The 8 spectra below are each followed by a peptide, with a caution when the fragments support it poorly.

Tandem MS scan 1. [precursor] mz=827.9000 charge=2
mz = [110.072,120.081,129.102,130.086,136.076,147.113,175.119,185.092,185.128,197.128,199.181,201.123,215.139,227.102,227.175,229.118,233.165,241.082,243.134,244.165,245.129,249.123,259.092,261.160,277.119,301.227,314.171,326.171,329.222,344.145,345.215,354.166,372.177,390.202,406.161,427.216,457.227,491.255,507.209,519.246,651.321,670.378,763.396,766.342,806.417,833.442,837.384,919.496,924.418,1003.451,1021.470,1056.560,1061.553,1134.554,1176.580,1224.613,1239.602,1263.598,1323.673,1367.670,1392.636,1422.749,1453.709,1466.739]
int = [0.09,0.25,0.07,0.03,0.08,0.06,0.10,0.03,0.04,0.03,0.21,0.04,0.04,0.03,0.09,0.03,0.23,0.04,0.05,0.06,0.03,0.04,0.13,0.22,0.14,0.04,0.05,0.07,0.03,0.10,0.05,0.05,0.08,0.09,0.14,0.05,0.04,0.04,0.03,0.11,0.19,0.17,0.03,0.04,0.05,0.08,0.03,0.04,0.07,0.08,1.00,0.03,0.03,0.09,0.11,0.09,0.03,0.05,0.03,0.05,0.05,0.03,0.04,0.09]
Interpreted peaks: 175.119 y1 +R; 651.321 y6; 766.342 y7 +D; 837.384 y8 +A; 924.418 y9 +S; 1021.470 y10 +P; 1134.554 y11 +L; 1263.598 y12 +E; 1392.636 y13 +E; 261.160 b2 +LF; 390.202 b3 +E; 519.246 b4 +E; 1003.451 y10-H2O; 233.165 a2; 185.092 int PS; 215.139 int EL-CO; 241.082 int EE-H2O; 243.134 int EL; 249.123 int FE-CO; 259.092 int EE; 277.119 int FE; 354.166 int EEL-H2O; 372.177 int EEL; 406.161 int FEE; 427.216 int ELPS; 120.081 imm F
Interpretation: LFEELPSADNASGFR selected as M+2
Confidence: 99%
Modifications: none; Bond coverage: 9 of 14; Measured neutral mass: 1653.785 Da (M+2 peak); Order taken from the database: L1-F2, N10-F14

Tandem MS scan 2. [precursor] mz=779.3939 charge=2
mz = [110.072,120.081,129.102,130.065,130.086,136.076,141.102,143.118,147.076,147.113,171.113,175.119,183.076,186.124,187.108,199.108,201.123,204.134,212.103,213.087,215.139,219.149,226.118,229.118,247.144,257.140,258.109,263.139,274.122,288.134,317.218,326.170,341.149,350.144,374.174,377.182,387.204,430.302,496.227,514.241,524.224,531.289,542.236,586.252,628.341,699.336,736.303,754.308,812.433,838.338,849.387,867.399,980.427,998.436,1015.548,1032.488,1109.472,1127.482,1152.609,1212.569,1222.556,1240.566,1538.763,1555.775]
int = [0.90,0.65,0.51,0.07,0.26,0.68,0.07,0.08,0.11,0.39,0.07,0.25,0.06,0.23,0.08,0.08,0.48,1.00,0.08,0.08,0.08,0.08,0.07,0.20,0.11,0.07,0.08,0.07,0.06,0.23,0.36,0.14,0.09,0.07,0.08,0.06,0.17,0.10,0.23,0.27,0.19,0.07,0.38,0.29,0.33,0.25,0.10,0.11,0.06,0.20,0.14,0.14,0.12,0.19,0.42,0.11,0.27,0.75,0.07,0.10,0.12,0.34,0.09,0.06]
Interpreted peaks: 147.113 y1 +K; 204.134 y2 +G; 317.218 y3 +I; 430.302 y4 +I; 1015.548 y9; 1152.609 y10 +H; 258.109 b3 +EAG; 542.236 b5 +FH; 754.308 b7 +PD; 867.399 b8 +I; 998.436 b9 +M; 1127.482 b10 +E; 1240.566 b11 +I; 129.102 y1-H2O; 130.086 y1-NH3; 186.124 y2-H2O; 187.108 y2-NH3; 183.076 b2-H2O; 524.224 b5-H2O; 736.303 b7-H2O; 849.387 b8-H2O; 980.427 b9-H2O; 1109.472 b10-H2O; 1222.556 b11-H2O; 514.241 a5; 1212.569 a11; 143.118 int IG-CO; 171.113 int IG; 201.123 int DI-CO; 213.087 int PD; 229.118 int DI; 326.170 int PDI; 350.144 int HPD; 374.174 int IME; 586.252 int PDIME; 699.336 int PDIMEI; 110.072 imm H; 120.081 imm F
Interpretation: EAGFHPDIMEIIGK selected as M+1
Confidence: 99%
Modifications: none; Bond coverage: 10 of 13; Protein match: Probable ATP-dependent RNA helicase DDX23 (LOC118262377, A0A2H1VT46); Taxon: Spodoptera frugiperda; Measured neutral mass: 1556.773 Da (M+1 peak); Order taken from the database: E1-G3, P6-D7

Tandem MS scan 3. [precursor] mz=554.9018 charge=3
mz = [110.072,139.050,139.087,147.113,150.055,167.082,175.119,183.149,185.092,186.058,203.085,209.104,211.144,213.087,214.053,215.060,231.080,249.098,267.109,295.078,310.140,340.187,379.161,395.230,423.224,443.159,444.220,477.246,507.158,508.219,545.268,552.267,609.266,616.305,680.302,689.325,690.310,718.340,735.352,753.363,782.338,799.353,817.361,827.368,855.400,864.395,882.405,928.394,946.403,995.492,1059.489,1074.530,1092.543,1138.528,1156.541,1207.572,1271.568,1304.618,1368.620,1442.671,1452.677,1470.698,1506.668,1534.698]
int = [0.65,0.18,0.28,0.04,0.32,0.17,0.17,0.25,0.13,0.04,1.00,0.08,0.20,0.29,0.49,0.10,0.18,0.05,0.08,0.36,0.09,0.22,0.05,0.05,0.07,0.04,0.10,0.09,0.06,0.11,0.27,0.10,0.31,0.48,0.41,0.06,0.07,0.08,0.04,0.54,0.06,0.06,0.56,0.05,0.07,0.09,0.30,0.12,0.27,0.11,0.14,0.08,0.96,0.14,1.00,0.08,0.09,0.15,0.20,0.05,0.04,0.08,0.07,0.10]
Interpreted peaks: 175.119 y1 +R; 508.219 y4 +GM(+15.99)E; 609.266 y5 +T; 680.302 y6 +A; 817.361 y7 +H; 946.403 y8 +E; 1059.489 y9 +L; 1156.541 y10 +P; 1271.568 y11 +D; 1368.620 y12 +P; 295.078 b2 +MM(+31.99); 507.158 b4 +PD; 444.220 y4-CH4SO; 545.268 y5-CH4SO; 616.305 y6-CH4SO; 753.363 y7-CH4SO; 799.353 y7-H2O; 882.405 y8-CH4SO; 928.394 y8-H2O; 995.492 y9-CH4SO; 1092.543 y10-CH4SO; 1138.528 y10-H2O; 1207.572 y11-CH4SO; 1304.618 y12-CH4SO; 310.140 int PDP; 340.187 int PLE; 423.224 int PDPL; 477.246 int PLEH; 552.267 int PDPLE; 689.325 int PDPLEH; 110.072 imm H
Interpretation: MM(+31.99)PDPLEHATGM(+15.99)ER
Confidence: 50%
Could also be: M(+31.99)MPDPLEHATGM(+15.99)ER 35%
Measured neutral mass: 1661.684 Da

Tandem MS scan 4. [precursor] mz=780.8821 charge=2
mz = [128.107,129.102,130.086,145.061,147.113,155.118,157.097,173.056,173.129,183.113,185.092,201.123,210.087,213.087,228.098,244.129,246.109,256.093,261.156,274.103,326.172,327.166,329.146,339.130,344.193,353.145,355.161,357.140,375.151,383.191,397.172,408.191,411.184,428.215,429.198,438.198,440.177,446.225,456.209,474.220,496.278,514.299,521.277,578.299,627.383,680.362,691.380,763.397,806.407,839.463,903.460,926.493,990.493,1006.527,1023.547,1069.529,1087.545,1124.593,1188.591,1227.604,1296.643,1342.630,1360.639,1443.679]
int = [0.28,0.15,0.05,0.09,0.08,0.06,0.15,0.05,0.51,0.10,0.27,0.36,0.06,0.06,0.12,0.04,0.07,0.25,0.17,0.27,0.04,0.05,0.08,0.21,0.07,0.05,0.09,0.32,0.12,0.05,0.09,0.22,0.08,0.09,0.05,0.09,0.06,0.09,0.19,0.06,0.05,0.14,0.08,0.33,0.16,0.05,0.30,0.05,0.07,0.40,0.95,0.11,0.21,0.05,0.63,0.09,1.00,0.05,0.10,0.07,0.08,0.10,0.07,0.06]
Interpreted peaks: 147.113 y1 +K; 261.156 y2 +N; 408.191 y3 +M(+15.99); 521.277 y4 +L; 578.299 y5 +G; 691.380 y6 +L; 806.407 y7 +D; 903.460 y8 +P; 990.493 y9 +S; 1087.545 y10 +P; 1188.591 y11 +T; 1360.639 y13 +N(+0.98)G; 201.123 b2 +VT; 474.220 b5 +N(+0.98)GT; 129.102 y1-H2O; 130.086 y1-NH3; 244.129 y2-NH3; 344.193 y3-CH4SO; 514.299 y5-CH4SO; 627.383 y6-CH4SO; 839.463 y8-CH4SO; 926.493 y9-CH4SO; 1023.547 y10-CH4SO; 1069.529 y10-H2O; 1124.593 y11-CH4SO; 1227.604 y12-H2O; 1296.643 y13-CH4SO; 1342.630 y13-H2O; 1443.679 y14-H2O; 183.113 b2-H2O; 355.161 b4-H2O; 456.209 b5-H2O; 173.129 a2; 446.225 a5; 145.061 int N(+0.98)G-CO; 157.097 int PS-CO; 173.056 int N(+0.98)G; 185.092 int PS; 213.087 int PD; 256.093 int TN(+0.98)G-H2O; 274.103 int TN(+0.98)G; 326.172 int PDL; 375.151 int TN(+0.98)GT; 383.191 int TPSP; 397.172 int PSPD; 496.278 int PDLGL
Interpretation: VTN(+0.98)GTPSPDLGLM(+15.99)NK
Confidence: 99%
Modifications: deamidation on N3 and oxidation on M13; Mass error: -0.3 ppm; Bond coverage: 12 of 14; Protein match: dihydropyrimidinase (SFRICE_006993, A0A2H1W4V5); Taxon: Spodoptera frugiperda; Measured neutral mass: 1559.750 Da; Order taken from the database: V1-T2, N3-G4

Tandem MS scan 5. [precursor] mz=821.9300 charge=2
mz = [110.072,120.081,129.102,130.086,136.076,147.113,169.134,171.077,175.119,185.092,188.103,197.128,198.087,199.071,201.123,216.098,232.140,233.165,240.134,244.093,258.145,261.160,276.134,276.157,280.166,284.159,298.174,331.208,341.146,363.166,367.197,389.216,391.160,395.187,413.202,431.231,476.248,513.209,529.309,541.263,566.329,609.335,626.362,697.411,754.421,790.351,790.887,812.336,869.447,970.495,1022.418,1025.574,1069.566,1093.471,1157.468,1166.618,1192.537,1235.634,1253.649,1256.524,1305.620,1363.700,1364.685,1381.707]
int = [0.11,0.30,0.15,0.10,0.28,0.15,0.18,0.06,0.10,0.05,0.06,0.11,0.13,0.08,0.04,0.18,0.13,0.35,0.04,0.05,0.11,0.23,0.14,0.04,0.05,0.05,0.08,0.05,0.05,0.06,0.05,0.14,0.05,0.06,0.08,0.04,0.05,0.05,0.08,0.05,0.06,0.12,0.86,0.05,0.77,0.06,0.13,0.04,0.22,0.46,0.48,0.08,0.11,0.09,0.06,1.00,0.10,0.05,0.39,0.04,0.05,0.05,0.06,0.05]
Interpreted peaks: 175.119 y1 +R; 232.140 y2 +G; 331.208 y3 +V; 529.309 y5 +PT; 626.362 y6 +P; 754.421 y8 +GA; 869.447 y9 +D; 970.495 y10 +T; 1069.566 y11 +V; 1166.618 y12 +P; 1253.649 y13 +S; 1381.707 y14 +Q; 261.160 b2 +LF; 389.216 b3 +Q; 476.248 b4 +S; 609.335 y6-NH3; 1235.634 y13-H2O; 1363.700 y14-H2O; 1364.685 y14-NH3; 233.165 a2; 169.134 int PV-CO; 185.092 int SP; 188.103 int QS-CO; 197.128 int PV; 198.087 int QS-H2O; 201.123 int VT; 216.098 int QS; 240.134 int TVG-H2O; 244.093 int DGA; 258.145 int TVG; 276.134 int FQ; 280.166 int PVT-H2O; 284.159 int SPV; 298.174 int PVT; 341.146 int DGAP; 363.166 int FQS; 367.197 int APPT; 413.202 int PVTD; 541.263 int PVTDGA; 120.081 imm F
Interpretation: LFQSPVTDGAPPTVGR selected as M+1
Confidence: 90%
Modifications: none; Bond coverage: 12 of 15; Protein match: YEATS domain-containing protein 4 (LOC118266954, A0A2H1V376); Taxon: Spodoptera frugiperda; Measured neutral mass: 1641.845 Da (M+1 peak); Order taken from the database: L1-F2, G9-A10, P12-T13

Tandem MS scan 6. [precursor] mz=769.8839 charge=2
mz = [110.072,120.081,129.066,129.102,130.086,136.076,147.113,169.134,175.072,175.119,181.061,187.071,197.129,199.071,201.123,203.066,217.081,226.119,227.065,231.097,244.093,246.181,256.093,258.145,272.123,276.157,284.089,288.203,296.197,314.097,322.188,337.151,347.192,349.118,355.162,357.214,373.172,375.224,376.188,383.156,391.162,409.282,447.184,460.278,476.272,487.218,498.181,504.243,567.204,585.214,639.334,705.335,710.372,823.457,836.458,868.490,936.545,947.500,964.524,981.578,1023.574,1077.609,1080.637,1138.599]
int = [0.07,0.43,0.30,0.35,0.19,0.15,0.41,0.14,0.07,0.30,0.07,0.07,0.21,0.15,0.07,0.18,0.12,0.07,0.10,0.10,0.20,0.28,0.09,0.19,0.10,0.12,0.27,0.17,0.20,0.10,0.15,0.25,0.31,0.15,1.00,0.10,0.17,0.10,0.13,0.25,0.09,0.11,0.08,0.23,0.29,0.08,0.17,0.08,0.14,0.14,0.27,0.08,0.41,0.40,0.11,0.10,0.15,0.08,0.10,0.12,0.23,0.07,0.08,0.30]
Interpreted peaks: 147.113 y1 +K; 246.181 y2 +V; 375.224 y3 +E; 476.272 y4 +T; 639.334 y5 +Y; 710.372 y6 +A; 823.457 y7 +L; 936.545 y8 +L; 1023.574 y9 +S; 1138.599 y10 +D; 129.102 y1-H2O; 130.086 y1-NH3; 357.214 y3-H2O; 227.065 b2-H2O; 284.089 b3-H2O; 383.156 b4-H2O; 498.181 b5-H2O; 585.214 b6-H2O; 217.081 a2; 272.123 int N(+0.98)GV; 136.076 imm Y
Interpretation: EN(+0.98)GVDSLLAYTEVK
Confidence: 90%
Modifications: deamidation on N2; Mass error: +1.3 ppm; Bond coverage: 10 of 13; Measured neutral mass: 1537.753 Da; Order taken from the database: E1-V4

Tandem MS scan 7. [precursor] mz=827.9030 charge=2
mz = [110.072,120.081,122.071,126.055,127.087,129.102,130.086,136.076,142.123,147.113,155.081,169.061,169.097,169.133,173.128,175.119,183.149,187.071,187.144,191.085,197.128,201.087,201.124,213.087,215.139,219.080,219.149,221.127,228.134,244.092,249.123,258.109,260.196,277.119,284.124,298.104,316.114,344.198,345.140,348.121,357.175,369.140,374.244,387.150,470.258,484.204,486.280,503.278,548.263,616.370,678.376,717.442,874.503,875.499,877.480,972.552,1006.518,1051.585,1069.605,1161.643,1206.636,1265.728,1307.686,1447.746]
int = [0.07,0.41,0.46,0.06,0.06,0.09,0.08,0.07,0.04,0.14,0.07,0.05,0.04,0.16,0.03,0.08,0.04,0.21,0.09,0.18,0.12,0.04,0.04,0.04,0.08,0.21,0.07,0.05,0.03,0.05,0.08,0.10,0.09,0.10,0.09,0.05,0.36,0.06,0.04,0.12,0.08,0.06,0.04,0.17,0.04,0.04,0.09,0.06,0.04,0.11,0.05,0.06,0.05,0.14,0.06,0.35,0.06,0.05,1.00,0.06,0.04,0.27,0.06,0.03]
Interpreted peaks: 147.113 y1 +K; 260.196 y2 +I; 374.244 y3 +N; 503.278 y4 +E; 616.370 y5 +I; 877.480 y7 +NF; 1006.518 y8 +E; 1206.636 y10 +SL; 1307.686 y11 +T; 219.080 b2 +M(+15.99)A; 348.121 b3 +E; 129.102 y1-H2O; 130.086 y1-NH3; 155.081 b2-CH4SO; 284.124 b3-CH4SO; 191.085 a2; 357.175 int LEN; 470.258 int IENI; 120.081 imm F
Interpretation: M(+15.99)AETSLENFIENIK
Confidence: 75%
Could also be: something else 25%
Measured neutral mass: 1653.791 Da

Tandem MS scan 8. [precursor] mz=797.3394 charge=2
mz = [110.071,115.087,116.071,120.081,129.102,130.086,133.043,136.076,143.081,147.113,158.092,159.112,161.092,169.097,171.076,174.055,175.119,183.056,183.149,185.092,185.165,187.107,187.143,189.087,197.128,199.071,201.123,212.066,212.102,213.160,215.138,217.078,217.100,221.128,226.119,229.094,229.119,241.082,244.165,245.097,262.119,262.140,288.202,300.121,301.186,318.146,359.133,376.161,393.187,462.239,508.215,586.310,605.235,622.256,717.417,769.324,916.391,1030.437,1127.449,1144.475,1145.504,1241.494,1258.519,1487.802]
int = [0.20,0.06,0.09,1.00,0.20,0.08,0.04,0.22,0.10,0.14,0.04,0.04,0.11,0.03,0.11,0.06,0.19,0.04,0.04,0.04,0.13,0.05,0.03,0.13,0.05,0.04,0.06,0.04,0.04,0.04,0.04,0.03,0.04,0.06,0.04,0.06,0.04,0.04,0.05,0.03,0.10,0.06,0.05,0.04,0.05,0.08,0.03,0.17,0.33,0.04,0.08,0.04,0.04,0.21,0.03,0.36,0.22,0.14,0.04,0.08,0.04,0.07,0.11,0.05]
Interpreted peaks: 175.119 y1 +R; 393.187 y2 +W(+31.99); 508.215 y3 +D; 622.256 y4 +N; 769.324 y5 +F; 916.391 y6 +F; 1030.437 y7 +N; 1144.475 y8 +N; 1258.519 y9 +N; 189.087 b2 +ST; 158.092 y1-NH3; 376.161 y2-NH3; 605.235 y4-NH3; 1127.449 y8-NH3; 1241.494 y9-NH3; 171.076 b2-H2O; 318.146 b3-H2O; 161.092 a2; 229.094 int NN; 262.119 int FN; 120.081 imm F
Interpretation: STFNNNFFNDW(+31.99)R
Confidence: 90%
Modifications: dioxidation on W11; Mass error: -0.1 ppm; Bond coverage: 10 of 11; Protein match: DNA topoisomerase I (LOC118273729, A0A2H1WTL6); Taxon: Spodoptera frugiperda; Measured neutral mass: 1592.664 Da; Order taken from the database: S1-T2

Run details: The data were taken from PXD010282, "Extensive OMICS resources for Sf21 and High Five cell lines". The study covers Spodoptera frugiperda and Trichoplusia ni. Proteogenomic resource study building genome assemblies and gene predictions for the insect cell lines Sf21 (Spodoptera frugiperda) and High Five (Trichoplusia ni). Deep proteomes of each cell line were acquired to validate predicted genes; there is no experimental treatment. Digestion of the proteins employed trypsin. The peak lists were processed by MaxQuant, which moves fragments of known charge to their 1+ m/z.